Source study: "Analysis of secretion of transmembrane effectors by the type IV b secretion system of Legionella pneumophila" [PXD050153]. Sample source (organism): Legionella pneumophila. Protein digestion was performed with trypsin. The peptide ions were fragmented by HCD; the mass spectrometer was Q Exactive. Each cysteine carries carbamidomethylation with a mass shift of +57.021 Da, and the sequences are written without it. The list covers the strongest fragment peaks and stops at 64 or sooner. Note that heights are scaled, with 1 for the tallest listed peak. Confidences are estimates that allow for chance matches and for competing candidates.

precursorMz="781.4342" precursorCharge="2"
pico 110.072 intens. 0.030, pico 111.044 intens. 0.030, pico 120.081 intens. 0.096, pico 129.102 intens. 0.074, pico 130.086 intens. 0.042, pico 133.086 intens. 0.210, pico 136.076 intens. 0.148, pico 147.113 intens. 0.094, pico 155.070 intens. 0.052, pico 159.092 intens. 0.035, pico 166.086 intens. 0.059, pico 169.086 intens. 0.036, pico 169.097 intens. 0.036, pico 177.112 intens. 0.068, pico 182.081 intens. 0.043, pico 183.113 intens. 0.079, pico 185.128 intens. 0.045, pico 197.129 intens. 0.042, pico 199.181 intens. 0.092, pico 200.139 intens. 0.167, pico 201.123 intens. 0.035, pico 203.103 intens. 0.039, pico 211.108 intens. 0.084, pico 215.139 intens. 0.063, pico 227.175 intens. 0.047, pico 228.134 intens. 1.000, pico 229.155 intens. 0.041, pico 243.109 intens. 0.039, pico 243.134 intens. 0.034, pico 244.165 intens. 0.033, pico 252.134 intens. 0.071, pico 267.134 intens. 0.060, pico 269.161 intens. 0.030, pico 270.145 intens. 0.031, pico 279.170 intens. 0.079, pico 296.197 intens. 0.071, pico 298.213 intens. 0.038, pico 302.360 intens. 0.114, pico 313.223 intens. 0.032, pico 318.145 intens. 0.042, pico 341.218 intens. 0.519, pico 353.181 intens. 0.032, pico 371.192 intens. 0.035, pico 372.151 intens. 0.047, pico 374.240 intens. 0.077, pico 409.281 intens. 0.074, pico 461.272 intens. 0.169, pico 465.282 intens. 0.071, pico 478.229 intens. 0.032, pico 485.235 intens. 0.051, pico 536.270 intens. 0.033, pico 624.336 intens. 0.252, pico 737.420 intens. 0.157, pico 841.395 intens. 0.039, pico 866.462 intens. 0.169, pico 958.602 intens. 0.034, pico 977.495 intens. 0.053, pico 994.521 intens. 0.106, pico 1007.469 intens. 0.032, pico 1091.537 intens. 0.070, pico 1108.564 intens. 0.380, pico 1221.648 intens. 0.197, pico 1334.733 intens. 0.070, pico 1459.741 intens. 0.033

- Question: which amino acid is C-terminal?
  Lysine, written K.

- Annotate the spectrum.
  147.11 → y1 +K
374.24 → y3 +NI
461.27 → y4 +S
624.34 → y5 +Y
737.42 → y6 +I
866.46 → y7 +E
994.52 → y8 +Q
1108.56 → y9 +N
1221.65 → y10 +L
1334.73 → y11 +L
228.13 → b2 +IN
341.22 → b3 +L
129.10 → y1-18
130.09 → y1-17
977.50 → y8-17
1091.54 → y9-17
211.11 → b2-17
200.14 → a2
313.22 → a3
199.18 → LL-28 internal
215.14 → EI-28 internal
227.18 → LL internal
243.11 → NQ internal
243.13 → EI internal
353.18 → QEI-18 internal
371.19 → QEI internal
372.15 → NQE internal
478.23 → IYSN internal
485.24 → LNQE internal
136.08 → Y immonium

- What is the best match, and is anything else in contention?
  INLLNQEIYSNIK, probability 99%

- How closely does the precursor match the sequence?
  m/z calculated: 781.4329. Resulting error: +1.7 ppm.

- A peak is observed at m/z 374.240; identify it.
  m/z 374.240 is assigned as y3, that is, the last 3 residues (NIK), charge 1+.

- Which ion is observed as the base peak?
  mz=228.134; ion=b2; description=the first 2 residues (IN), charge 1+